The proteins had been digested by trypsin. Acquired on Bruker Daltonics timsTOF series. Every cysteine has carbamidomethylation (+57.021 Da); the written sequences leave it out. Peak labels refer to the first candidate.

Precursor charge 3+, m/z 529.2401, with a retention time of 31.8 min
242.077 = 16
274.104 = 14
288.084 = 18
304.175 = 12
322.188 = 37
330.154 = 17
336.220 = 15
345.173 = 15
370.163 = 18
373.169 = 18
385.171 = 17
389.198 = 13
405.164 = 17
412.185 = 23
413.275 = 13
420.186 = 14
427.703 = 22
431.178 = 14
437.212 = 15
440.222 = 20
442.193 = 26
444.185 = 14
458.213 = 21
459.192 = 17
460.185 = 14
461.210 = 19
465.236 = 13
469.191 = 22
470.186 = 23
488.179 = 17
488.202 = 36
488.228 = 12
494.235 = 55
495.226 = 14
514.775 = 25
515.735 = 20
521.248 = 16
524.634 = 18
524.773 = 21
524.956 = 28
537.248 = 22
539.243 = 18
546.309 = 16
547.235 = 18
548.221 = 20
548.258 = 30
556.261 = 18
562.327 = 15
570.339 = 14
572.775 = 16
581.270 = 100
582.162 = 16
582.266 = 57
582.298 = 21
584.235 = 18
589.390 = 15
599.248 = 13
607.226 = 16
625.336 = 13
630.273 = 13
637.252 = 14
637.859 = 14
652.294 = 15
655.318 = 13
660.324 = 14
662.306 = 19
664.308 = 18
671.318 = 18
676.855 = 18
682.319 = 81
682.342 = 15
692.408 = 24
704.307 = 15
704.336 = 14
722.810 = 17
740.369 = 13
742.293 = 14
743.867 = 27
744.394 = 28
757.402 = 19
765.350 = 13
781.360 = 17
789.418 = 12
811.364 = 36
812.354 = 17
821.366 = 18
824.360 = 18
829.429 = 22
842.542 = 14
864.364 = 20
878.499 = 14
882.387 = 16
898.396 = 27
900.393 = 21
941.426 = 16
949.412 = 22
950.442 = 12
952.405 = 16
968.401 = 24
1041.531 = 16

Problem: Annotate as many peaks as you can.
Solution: y2 +FR = 322.188, y3 +D = 437.212, y4 +G = 494.235, y5 +S = 581.270, y6 +T = 682.319, y7 +E = 811.364, y8 +S = 898.396, b4 = 373.169, b5 +D = 488.202, y2-H2O = 304.175, y3-NH3 = 420.186, y6-H2O = 664.308, y9-NH3 = 968.401, b5-H2O = 470.186, int. GDD = 288.084, int. SSET = 405.164, int. DDIS = 431.178

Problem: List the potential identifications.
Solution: SLGDDISSETSGDFR
Chance of being right: 99%

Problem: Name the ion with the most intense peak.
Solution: The ion y5 gives the peak at m/z 581.270; it corresponds to the last 5 residues (SGDFR), charge 1+.

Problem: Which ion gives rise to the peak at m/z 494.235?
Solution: mz=494.235; ion=y4; description=the last 4 residues (GDFR), charge 1+